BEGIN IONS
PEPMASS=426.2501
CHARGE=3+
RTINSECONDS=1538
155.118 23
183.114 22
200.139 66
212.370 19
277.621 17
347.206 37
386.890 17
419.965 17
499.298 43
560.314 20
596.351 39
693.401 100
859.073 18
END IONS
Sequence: NLLDKPPPLNR, probability 90%
Modified residues: none
Chemical formula: C57H97N17O16
Calculated mass: 1275.7299 Da
Matched intensity: 65%
Residues the ladder does not order: N1-K5, P8-R11
Fragment ions: 200.139: a2, 347.206: y6++, 499.298: y4, 596.351: y5, 693.401: y6

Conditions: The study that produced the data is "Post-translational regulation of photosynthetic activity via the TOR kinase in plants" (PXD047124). Taxonomy: Nicotiana benthamiana. Sample conditions: material: leaf; treatment: biotin labelling; extract: streptavidin enrichment of biotinylated proteins. Enzymatic digestion was performed using trypsin. For these measurements the instrument was Q Exactive and fragmentation was done by HCD.